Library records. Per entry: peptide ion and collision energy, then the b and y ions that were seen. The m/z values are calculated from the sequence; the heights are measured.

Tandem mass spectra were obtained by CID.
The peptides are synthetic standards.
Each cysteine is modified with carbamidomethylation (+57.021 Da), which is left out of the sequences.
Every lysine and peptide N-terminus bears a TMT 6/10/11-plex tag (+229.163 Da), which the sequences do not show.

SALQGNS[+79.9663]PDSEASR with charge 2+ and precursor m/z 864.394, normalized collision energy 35
(262.151 1) (y2),
(317.202 5) (b1),
(333.188 7) (y3),
(388.239 8) (b2),
(462.231 6) (y4),
(501.323 13) (b3),
(521.695 2) (y9²⁺),
(549.263 60) (y5),
(550.206 12) (y10²⁺),
(614.236 3) (y11²⁺),
(629.382 23) (b4),
(664.290 6) (y6),
(670.778 2) (y12²⁺),
(686.403 10) (b5),
(706.296 3) (y13²⁺),
(761.342 100) (y7),
(800.446 94) (b6),
(928.341 4) (y8),
(967.445 6) (b7),
(1042.384 2) (y9),
(1064.498 2) (b8),
(1099.405 14) (y10),
(1179.524 30) (b9),
(1266.557 1) (b10),
(1340.548 2) (y12),
(1395.599 2) (b11),
(1411.585 3) (y13),
(1466.636 2) (b12),
(1553.668 4) (b13)

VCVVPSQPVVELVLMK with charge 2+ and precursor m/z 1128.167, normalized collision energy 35
(329.239 5) (b1),
(376.276 5) (y1),
(489.269 31) (b2),
(507.316 8) (y2),
(588.338 45) (b3),
(620.400 14) (y3),
(687.406 80) (b4),
(719.469 7) (y4),
(784.459 2) (b5),
(832.553 9) (y5),
(834.502 1) (y13²⁺),
(871.491 5) (b6),
(961.595 8) (y6),
(999.549 27) (b7),
(1060.664 6) (y7),
(1096.602 3) (b8),
(1159.732 1) (y8),
(1195.671 5) (b9),
(1256.785 35) (y9),
(1294.739 3) (b10),
(1384.844 3) (y10),
(1423.782 5) (b11),
(1471.876 5) (y11),
(1536.866 4) (b12),
(1568.928 100) (y12),
(1635.934 6) (b13),
(1667.997 12) (y13),
(1749.018 4) (b14),
(1767.065 3) (y14),
(1880.059 2) (b15),
(1927.096 6) (y15)

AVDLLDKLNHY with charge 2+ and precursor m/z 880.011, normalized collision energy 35
(301.207 11) (b1),
(319.140 4) (y2),
(400.276 9) (b2),
(433.183 3) (y3),
(515.303 63) (b3),
(546.267 2) (y4),
(607.381 7) (b7²⁺),
(622.864 2) (y8²⁺),
(628.387 14) (b4),
(663.924 11) (b8²⁺),
(680.377 2) (y9²⁺),
(720.945 39) (b9²⁺),
(729.911 5) (y10²⁺),
(741.471 13) (b5),
(789.474 100) (b10²⁺),
(856.498 78) (b6),
(903.525 57) (y5),
(1018.552 16) (y6),
(1131.636 10) (y7),
(1213.756 9) (b7),
(1244.720 49) (y8),
(1326.840 10) (b8),
(1359.747 11) (y9),
(1440.883 10) (b9),
(1458.815 7) (y10)

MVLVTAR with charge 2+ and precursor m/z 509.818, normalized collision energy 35
(175.119 43) (y1),
(246.156 6) (y2),
(329.716 19) (y6²⁺),
(347.204 8) (y3),
(361.211 49) (b1),
(446.272 14) (y4),
(460.279 43) (b2),
(559.356 37) (y5),
(573.363 78) (b3),
(658.425 72) (y6),
(672.432 100) (b4),
(773.479 63) (b5),
(844.516 30) (b6)

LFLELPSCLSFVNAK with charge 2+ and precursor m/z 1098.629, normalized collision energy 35
(343.254 7) (b1),
(376.276 20) (y1),
(447.313 3) (y2),
(490.323 18) (b2),
(561.356 9) (y3),
(603.407 18) (b3),
(660.424 6) (y4),
(676.366 3) (y10²⁺),
(732.449 79) (b4),
(807.493 6) (y5),
(845.533 58) (b5),
(894.525 12) (y6),
(942.586 4) (b6),
(1007.609 6) (y7),
(1029.618 4) (b7),
(1167.639 7) (y8),
(1189.649 3) (b8),
(1254.671 6) (y9),
(1302.733 3) (b9),
(1351.724 100) (y10),
(1389.765 2) (b10),
(1464.808 21) (y11),
(1536.833 2) (b11),
(1593.851 8) (y12),
(1635.902 3) (b12),
(1706.935 5) (y13),
(1749.945 2) (b13),
(1820.982 2) (b14),
(1854.003 5) (y14)

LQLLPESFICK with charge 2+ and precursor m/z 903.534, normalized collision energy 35
(343.254 9) (b1),
(376.276 3) (y1),
(471.313 20) (b2),
(536.306 8) (y2),
(555.297 1) (y7²⁺),
(584.397 39) (b3),
(649.390 4) (y3),
(697.481 71) (b4),
(796.459 3) (y4),
(883.491 11) (y5),
(923.576 5) (b6),
(1010.608 3) (b7),
(1012.534 2) (y6),
(1109.586 100) (y7),
(1157.677 3) (b8),
(1222.670 19) (y8),
(1270.761 5) (b9),
(1335.754 10) (y9),
(1430.792 2) (b10),
(1463.813 9) (y10)

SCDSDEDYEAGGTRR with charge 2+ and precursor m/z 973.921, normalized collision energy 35
(317.202 2) (b1),
(455.230 2) (y8²⁺),
(477.233 4) (b2),
(512.744 1) (y9²⁺),
(546.311 1) (y5),
(577.265 3) (y10²⁺),
(592.260 79) (b3),
(617.348 15) (y6),
(678.295 9) (y12²⁺),
(679.292 4) (b4),
(735.808 17) (y13²⁺),
(746.390 2) (y7),
(794.319 83) (b5),
(815.824 2) (y14²⁺),
(886.865 25) (b14²⁺),
(909.454 80) (y8),
(923.361 17) (b6),
(1024.481 12) (y9),
(1038.388 100) (b7),
(1153.523 42) (y10),
(1201.452 4) (b8),
(1268.550 2) (y11),
(1330.494 20) (b9),
(1355.582 37) (y12),
(1401.531 4) (b10),
(1458.553 2) (b11),
(1470.609 1) (y13),
(1515.574 2) (b12),
(1616.622 1) (b13),
(1772.723 26) (b14)

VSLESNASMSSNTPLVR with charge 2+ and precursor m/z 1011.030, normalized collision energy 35
(329.239 28) (b1),
(416.271 39) (b2),
(484.324 28) (y4),
(529.355 22) (b3),
(581.798 11) (y11²⁺),
(585.372 6) (y5),
(638.819 6) (y12²⁺),
(658.397 78) (b4),
(682.335 11) (y13²⁺),
(699.415 17) (y6),
(745.429 56) (b5),
(746.857 22) (y14²⁺),
(786.447 33) (y7),
(803.399 6) (y15²⁺),
(846.915 11) (y16²⁺),
(859.472 44) (b6),
(873.479 50) (y8),
(930.509 56) (b7),
(1004.519 11) (y9),
(1017.541 17) (b8),
(1091.551 61) (y10),
(1148.582 17) (b9),
(1162.589 39) (y11),
(1235.614 22) (b10),
(1276.631 22) (y12),
(1322.646 6) (b11),
(1363.663 100) (y13),
(1436.689 22) (b12),
(1492.706 44) (y14),
(1537.737 28) (b13),
(1605.790 17) (y15),
(1692.822 50) (y16),
(1747.873 6) (b15),
(1846.942 28) (b16)

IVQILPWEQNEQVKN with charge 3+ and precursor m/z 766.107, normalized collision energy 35
(343.254 2) (b1),
(442.323 3) (b2),
(480.769 2) (y6²⁺),
(490.319 46) (y2),
(544.799 4) (y7²⁺),
(570.381 5) (b3),
(589.387 15) (y3),
(609.320 5) (y8²⁺),
(683.465 20) (b4),
(702.359 4) (y9²⁺),
(717.446 28) (y4),
(750.886 35) (y10²⁺),
(796.549 100) (b5),
(807.428 3) (y11²⁺),
(846.488 16) (y5),
(893.602 2) (b6),
(960.531 7) (y6),
(977.533 3) (y14²⁺),
(1079.682 8) (b7),
(1082.630 3) (b14²⁺),
(1088.590 3) (y7),
(1208.724 7) (b8),
(1217.632 1) (y8),
(1336.783 3) (b9),
(1500.764 2) (y10),
(1579.868 1) (b11)

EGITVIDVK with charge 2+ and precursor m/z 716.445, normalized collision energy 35
(359.213 15) (b1),
(376.276 24) (y1),
(416.234 22) (b2),
(475.344 100) (y2),
(529.318 34) (b3),
(590.371 28) (y3),
(630.366 27) (b4),
(703.455 31) (y4),
(729.434 24) (b5),
(802.524 16) (y5),
(842.518 19) (b6),
(903.571 39) (y6),
(957.545 81) (b7),
(1016.655 4) (y7),
(1056.614 12) (b8),
(1073.677 18) (y8)

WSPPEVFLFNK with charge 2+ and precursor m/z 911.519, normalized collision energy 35
(376.276 6) (y1),
(416.250 23) (b1),
(490.319 10) (y2),
(503.282 42) (b2),
(600.334 1) (b3),
(611.855 2) (y8²⁺),
(637.387 20) (y3),
(660.382 29) (y9²⁺),
(703.898 2) (y10²⁺),
(750.471 16) (y4),
(826.430 14) (b5),
(925.498 8) (b6),
(996.608 15) (y6),
(1072.567 11) (b7),
(1125.651 4) (y7),
(1185.651 10) (b8),
(1222.703 18) (y8),
(1319.756 100) (y9),
(1332.719 5) (b9),
(1406.788 42) (y10),
(1446.762 5) (b10)

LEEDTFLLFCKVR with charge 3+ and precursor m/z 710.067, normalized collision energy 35
(274.187 3) (y2),
(316.226 8) (y3²⁺),
(343.254 35) (b1),
(396.242 5) (y4²⁺),
(469.776 12) (y5²⁺),
(472.297 32) (b2),
(526.318 20) (y6²⁺),
(582.860 21) (y7²⁺),
(601.339 26) (b3),
(631.445 12) (y3),
(656.394 24) (y8²⁺),
(716.366 73) (b4),
(764.431 45) (y10²⁺),
(791.476 32) (y4),
(817.414 44) (b5),
(828.953 28) (y11²⁺),
(893.474 78) (y12²⁺),
(928.007 44) (b11²⁺),
(938.544 60) (y5),
(964.482 75) (b6),
(977.542 100) (b12²⁺),
(1051.628 39) (y6),
(1077.567 49) (b7),
(1164.712 14) (y7),
(1190.651 18) (b8),
(1311.781 5) (y8),
(1337.719 4) (b9),
(1412.828 2) (y9),
(1497.750 1) (b10),
(1527.855 2) (y10)

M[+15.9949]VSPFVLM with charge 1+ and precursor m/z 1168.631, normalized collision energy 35
(377.206 5) (b1),
(476.274 9) (b2),
(563.306 31) (b3),
(606.332 3) (y5),
(693.364 2) (y6),
(807.427 25) (b5),
(906.496 80) (b6),
(1019.580 100) (b7)

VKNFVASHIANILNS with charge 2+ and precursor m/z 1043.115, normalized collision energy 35
(560.304 5) (y5),
(602.876 6) (b7²⁺),
(643.349 6) (y12²⁺),
(671.406 62) (b8²⁺),
(686.497 2) (b2),
(700.370 1) (y13²⁺),
(727.948 21) (b9²⁺),
(744.425 1) (y7),
(763.466 25) (b10²⁺),
(800.539 4) (b3),
(820.488 83) (b11²⁺),
(877.030 100) (b12²⁺),
(878.999 2) (y14²⁺),
(881.484 5) (y8),
(933.572 43) (b13²⁺),
(947.608 11) (b4),
(968.516 6) (y9),
(990.593 56) (b14²⁺),
(1046.676 5) (b5),
(1117.713 11) (b6),
(1204.745 8) (b7),
(1341.804 8) (b8),
(1454.888 6) (b9),
(1525.926 2) (b10)